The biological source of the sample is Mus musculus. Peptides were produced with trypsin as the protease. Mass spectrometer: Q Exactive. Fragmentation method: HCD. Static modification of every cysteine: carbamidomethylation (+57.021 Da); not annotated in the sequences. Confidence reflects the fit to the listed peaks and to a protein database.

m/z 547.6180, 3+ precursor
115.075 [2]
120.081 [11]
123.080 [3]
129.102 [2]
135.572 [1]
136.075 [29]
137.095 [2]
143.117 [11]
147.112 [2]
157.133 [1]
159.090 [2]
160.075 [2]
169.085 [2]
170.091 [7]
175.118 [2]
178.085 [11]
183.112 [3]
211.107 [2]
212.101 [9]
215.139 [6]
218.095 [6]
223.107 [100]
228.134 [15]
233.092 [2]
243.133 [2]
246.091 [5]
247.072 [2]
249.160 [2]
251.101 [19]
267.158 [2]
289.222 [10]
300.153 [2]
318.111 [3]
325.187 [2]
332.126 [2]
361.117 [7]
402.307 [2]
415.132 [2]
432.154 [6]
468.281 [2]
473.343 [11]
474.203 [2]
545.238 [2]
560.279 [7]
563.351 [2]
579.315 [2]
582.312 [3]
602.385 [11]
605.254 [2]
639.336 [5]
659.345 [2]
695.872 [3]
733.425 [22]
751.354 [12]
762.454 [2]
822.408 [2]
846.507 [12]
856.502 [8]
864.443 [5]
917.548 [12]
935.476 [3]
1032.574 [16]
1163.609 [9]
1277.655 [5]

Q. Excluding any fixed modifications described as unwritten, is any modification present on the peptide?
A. The answer is yes: methylation on K13.

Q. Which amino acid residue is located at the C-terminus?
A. Lysine, i.e. K.

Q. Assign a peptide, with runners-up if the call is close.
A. SYLNMDAIMEAIK(+14.02)K
Estimated probability: 0.90
Could also be: none in contention

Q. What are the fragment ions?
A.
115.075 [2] [?]
120.081 [11] [?]
123.080 [3] [?]
129.102 [2] [y1-H2O]
135.572 [1] [?]
136.075 [29] [immonium Y]
137.095 [2] [?]
143.117 [11] [?]
147.112 [2] [y1]
157.133 [1] [?]
159.090 [2] [?]
160.075 [2] [?]
169.085 [2] [?]
170.091 [7] [?]
175.118 [2] [?]
178.085 [11] [?]
183.112 [3] [?]
211.107 [2] [?]
212.101 [9] [?]
215.139 [6] [?]
218.095 [6] [internal NM-CO]
223.107 [100] [a2]
228.134 [15] [internal LN]
233.092 [2] [b2-H2O]
243.133 [2] [?]
246.091 [5] [internal NM]
247.072 [2] [internal MD]
249.160 [2] [?]
251.101 [19] [b2]
267.158 [2] [?]
289.222 [10] [y2]
300.153 [2] [internal DAI]
318.111 [3] [internal MDA]
325.187 [2] [?]
332.126 [2] [internal MEA]
361.117 [7] [internal NMD]
402.307 [2] [y3]
415.132 [2] [?]
432.154 [6] [internal NMDA]
468.281 [2] [?]
473.343 [11] [y4]
474.203 [2] [internal LNMD]
545.238 [2] [?]
560.279 [7] [?]
563.351 [2] [?]
579.315 [2] [?]
582.312 [3] [y10 2+]
602.385 [11] [y5]
605.254 [2] [?]
639.336 [5] [y11 2+]
659.345 [2] [?]
695.872 [3] [y12 2+]
733.425 [22] [y6]
751.354 [12] [?]
762.454 [2] [?]
822.408 [2] [?]
846.507 [12] [y7]
856.502 [8] [?]
864.443 [5] [?]
917.548 [12] [y8]
935.476 [3] [?]
1032.574 [16] [y9]
1163.609 [9] [y10]
1277.655 [5] [y11]

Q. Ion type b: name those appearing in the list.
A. b2.

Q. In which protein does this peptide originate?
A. Propionyl-CoA carboxylase alpha chain, mitochondrial (Pcca, Q91ZA3), residues 116 to 129.

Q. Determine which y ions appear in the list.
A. y1, y2, y3, y4, y5, y6, y7, y8, y9, y10, y11 and y12.